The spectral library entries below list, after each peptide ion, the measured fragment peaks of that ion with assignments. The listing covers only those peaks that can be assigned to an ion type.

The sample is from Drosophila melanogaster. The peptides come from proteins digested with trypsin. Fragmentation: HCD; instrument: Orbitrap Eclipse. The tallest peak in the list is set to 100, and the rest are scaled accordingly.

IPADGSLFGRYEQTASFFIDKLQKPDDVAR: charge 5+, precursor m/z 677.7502
  183.149 : 19 a2+
  284.124 : 19 internal PAD
  336.669 : 19 y6++
  341.145 : 19 internal PADG
  345.224 : 26 y3+
  460.251 : 22 y4+
  515.619 : 24 y13+++
  585.335 : 39 y10++
  642.849 : 56 y11++
  655.133 : 100 y29^5
  655.334 : 51 y29^5 iso1
  655.534 : 33 y29^5 iso2
  672.331 : 98 y6+
  699.390 : 67 y12++
  759.371 : 18 b14-H2O++
  772.924 : 79 y13++
  800.425 : 37 y7+
  838.407 : 24 b16-H2O++
  846.458 : 40 y14++
  862.109 : 20 y22+++
  889.974 : 93 y15++
  911.131 : 38 y23+++
  925.495 : 23 y16++
  928.482 : 36 y8+
  948.826 : 18 y24+++
  1035.185 : 26 y27+++
  1041.567 : 29 y9+
  1058.865 : 22 y28+++
Match confidence: 0.99

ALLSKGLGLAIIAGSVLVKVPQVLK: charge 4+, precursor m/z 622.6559
  157.134 : 38 a2+
  185.129 : 27 b2+
  199.181 : 11 internal LL-CO
  216.134 : 6 internal SK
  226.119 : 8 internal PQ
  227.176 : 6 internal LL
  242.150 : 5 internal GLA
  244.129 : 4 internal GSV
  260.198 : 11 y2+
  298.214 : 7 b3+
  315.167 : 5 internal AGSV
  325.187 : 6 internal VPQ
  357.214 : 5 internal GSVL
  359.267 : 4 y3+
  438.271 : 6 internal PQVL
  462.798 : 7 b10++
  469.314 : 5 y4-H2O+
  512.351 : 8 y9++
  552.352 : 5 b6-H2O+
  561.884 : 5 y10++
  584.377 : 42 y5+
  605.400 : 4 y11++
  633.911 : 48 y12++
  665.435 : 7 b7-H2O+
  669.430 : 100 y13++
  683.445 : 33 b7+
  722.456 : 5 b8-H2O+
  725.972 : 71 y14++
  730.803 : 5 y22+++
  740.466 : 38 b8+
  768.498 : 11 y23+++
  782.514 : 22 y15++
  811.538 : 38 y7+
  818.032 : 9 y16++
  825.554 : 4 a9+
  835.540 : 4 b9-H2O+
  853.550 : 30 b9+
  903.085 : 4 b19++
  906.577 : 8 b10-H2O+
  910.608 : 33 y8+
  924.587 : 66 b10+
  988.137 : 6 y20++
  1023.692 : 26 y9+
  1037.671 : 30 b11+
  1122.760 : 5 y10+
  1266.814 : 7 y12+
  1337.850 : 7 y13+
Match confidence: 0.99

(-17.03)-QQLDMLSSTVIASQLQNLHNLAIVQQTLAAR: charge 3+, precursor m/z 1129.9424
  175.119 : 5 y1+
  201.123 : 3 internal LS
  212.103 : 2 a2+
  229.118 : 3 internal LD
  240.098 : 21 b2+
  246.156 : 3 y2+
  317.193 : 5 y3+
  325.187 : 3 a3+
  353.182 : 13 b3+
  360.159 : 5 internal LDM
  430.277 : 3 y4+
  440.214 : 3 a4+
  468.209 : 100 b4+
  531.325 : 5 y5+
  571.254 : 2 a5+
  599.249 : 41 b5+
  659.383 : 6 y6+
  712.332 : 19 b6+
  717.911 : 3 y13++
  781.354 : 5 b7-H2O+
  787.441 : 14 y7+
  799.364 : 15 b7+
  886.508 : 21 y8+
  886.994 : 3 y16-NH3++
  952.044 : 4 y17++
  999.592 : 12 y9+
  1007.561 : 3 y18-NH3++
  1059.590 : 12 y19++
  1068.500 : 7 b10-H2O+
  1070.629 : 16 y10+
  1086.600 : 4 y20-NH3++
  1095.108 : 16 y20++
  1143.140 : 4 y21-NH3++
  1151.650 : 19 y21++
  1183.713 : 8 y11+
  1201.184 : 7 y22++
  1243.198 : 2 y23-NH3++
  1251.709 : 7 y23++
  1286.711 : 3 y24-NH3++
  1295.224 : 9 y24++
  1297.756 : 18 y12+
  1329.734 : 2 y25-H2O++
  1330.231 : 7 y25-NH3++
  1338.740 : 25 y25++
  1386.775 : 3 y26-NH3++
  1395.281 : 9 y26++
  1417.792 : 2 y13-NH3+
  1434.815 : 22 y13+
  1460.806 : 2 y27++
  1547.898 : 6 y14+
  1661.942 : 9 y15+
  1790.001 : 6 y16+
  1903.081 : 4 y17+
Match confidence: 0.99

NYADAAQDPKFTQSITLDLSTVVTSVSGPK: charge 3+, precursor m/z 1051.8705
  173.128 : 12 internal SI-CO
  183.113 : 18 internal SI-H2O
  187.144 : 8 internal IT-CO
  201.123 : 10 internal SI
  215.139 : 9 internal IT
  216.098 : 7 internal QS
  226.155 : 14 y2-H2O+
  244.165 : 10 y2+
  250.118 : 46 a2+
  278.114 : 38 b2+
  301.187 : 30 y3+
  330.165 : 17 internal TLD
  332.124 : 7 b3-NH3+
  349.150 : 25 b3+
  388.219 : 44 y4+
  464.177 : 22 b4+
  487.287 : 14 y5+
  518.188 : 7 b5-NH3+
  535.214 : 19 b5+
  574.319 : 30 y6+
  589.225 : 10 b6-NH3+
  602.328 : 8 internal PKFTQ
  606.252 : 15 b6+
  675.366 : 53 y7+
  689.362 : 11 internal PKFTQS
  734.309 : 8 b7+
  760.343 : 9 b14-H2O++
  769.348 : 9 b14++
  774.435 : 91 y8+
  849.335 : 18 b8+
  873.502 : 45 y9+
  974.549 : 57 y10+
  990.470 : 10 b18++
  1043.562 : 7 y11-H2O+
  1061.581 : 100 y11+
  1153.134 : 10 y22++
  1174.665 : 34 y12+
  1221.542 : 7 b11+
  1271.675 : 7 y13-H2O+
  1289.692 : 54 y13+
  1322.600 : 9 b12+
  1402.776 : 24 y14+
  1450.650 : 8 b13+
  1503.824 : 42 y15+
  1632.775 : 7 b15-H2O+
Match confidence: 0.99